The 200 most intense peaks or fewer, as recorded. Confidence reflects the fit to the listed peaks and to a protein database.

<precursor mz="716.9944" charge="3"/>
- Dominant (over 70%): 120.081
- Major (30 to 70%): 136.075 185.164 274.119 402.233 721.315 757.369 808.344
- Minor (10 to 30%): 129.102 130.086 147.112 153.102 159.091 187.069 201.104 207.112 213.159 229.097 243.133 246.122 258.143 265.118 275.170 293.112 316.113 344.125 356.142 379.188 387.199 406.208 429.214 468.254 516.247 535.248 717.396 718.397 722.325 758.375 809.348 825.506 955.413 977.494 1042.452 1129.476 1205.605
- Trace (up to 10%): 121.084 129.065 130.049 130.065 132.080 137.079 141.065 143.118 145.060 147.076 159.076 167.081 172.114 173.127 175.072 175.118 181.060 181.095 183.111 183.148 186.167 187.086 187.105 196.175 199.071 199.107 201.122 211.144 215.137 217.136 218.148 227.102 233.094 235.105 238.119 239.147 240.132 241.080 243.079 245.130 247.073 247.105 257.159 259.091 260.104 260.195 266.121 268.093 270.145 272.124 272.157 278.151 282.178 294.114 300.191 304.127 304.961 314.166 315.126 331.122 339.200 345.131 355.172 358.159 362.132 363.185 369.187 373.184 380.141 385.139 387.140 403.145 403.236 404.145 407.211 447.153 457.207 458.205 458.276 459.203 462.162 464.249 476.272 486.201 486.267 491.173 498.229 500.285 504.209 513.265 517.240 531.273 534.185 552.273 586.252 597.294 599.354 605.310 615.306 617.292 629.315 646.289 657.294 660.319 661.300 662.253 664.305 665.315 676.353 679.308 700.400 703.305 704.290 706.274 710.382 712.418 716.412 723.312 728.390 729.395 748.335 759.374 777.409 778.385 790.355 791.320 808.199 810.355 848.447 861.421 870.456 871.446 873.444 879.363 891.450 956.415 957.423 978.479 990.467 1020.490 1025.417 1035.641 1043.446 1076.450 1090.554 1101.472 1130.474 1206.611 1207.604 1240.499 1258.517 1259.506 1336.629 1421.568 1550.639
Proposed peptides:
  IVSWLEYESSFSGEEMQK, very strong, 99%
Chemical formula: C96H141N21O33S
Cleavages seen: 15 of 17
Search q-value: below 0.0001
Protein match: Peptidyl-prolyl cis-trans isomerase FKBP4 (Fkbp4, P30416)
Order not shown by the fragments: I1-V2, G13-E14
Interpreted peaks: 120.081 (imm(F)), 121.084 (imm(F)+i), 129.102 (y1-H2O), 130.086 (y1-NH3), 136.075 (imm(Y)), 137.079 (imm(Y)+i), 145.060 (SG internal), 147.076 (SS-CO internal), 147.112 (y1), 159.076 (GE-CO internal), 159.091 (imm(W)), 175.072 (SS internal), 185.164 (a2), 186.167 (a2+i), 187.069 (GE internal), 187.105 (VS internal), 207.112 (SF-CO internal), 213.159 (b2), 215.137 (LE-CO internal), 235.105 (SF internal), 241.080 (EE-H2O internal), 243.133 (LE internal), 246.122 (SW-CO internal), 257.159 (y2-H2O), 258.143 (y2-NH3), 259.091 (EE internal), 260.104 (MQ internal), 265.118 (EY-CO internal), 266.121 (EY-CO internal+i), 274.119 (SW internal), 275.170 (y2), 282.178 (b3-H2O), 293.112 (EY internal), 294.114 (EY internal+i), 300.191 (b3), 316.113 (GEE internal), 355.172 (VSW-H2O internal), 362.132 (YES-H2O internal), 369.187 (SWL-H2O internal), 373.184 (VSW internal), 380.141 (YES internal), 387.199 (SWL internal), 403.145 (SGEE internal), 404.145 (SGEE internal+i), 406.208 (y3), 407.211 (y3+i), 429.214 (WLE internal), 447.153 (GEEM internal), 458.276 (a4), 468.254 (b4-H2O), 486.267 (b4), 517.240 (y4-H2O), 535.248 (y4), 599.354 (b5), 646.289 (y5-H2O), 700.400 (a6), 703.305 (y6-H2O), 704.290 (y6-NH3), 710.382 (b6-H2O), 721.315 (y6), 722.325 (y6+i), 728.390 (b6), 729.395 (b6+i), 791.320 (y7-NH3), 808.344 (y7), 809.348 (y7+i), 810.355 (y7+2i), 873.444 (b7-H2O), 891.450 (b7), 955.413 (y8), 956.415 (y8+i), 957.423 (y8+2i), 1020.490 (b8), 1025.417 (y9-NH3), 1042.452 (y9), 1043.446 (y9+i), 1129.476 (y10), 1130.474 (y10+i), 1240.499 (y11-H2O), 1258.517 (y11), 1421.568 (y12), 1550.639 (y13)

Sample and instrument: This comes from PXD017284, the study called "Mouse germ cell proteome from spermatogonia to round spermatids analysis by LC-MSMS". The biological material was derived from Mus musculus. Conditions of this sample: material: male germ cells; fraction: fraction 1. Proteins were proteolysed with trypsin. Measured on Q Exactive HF (HCD).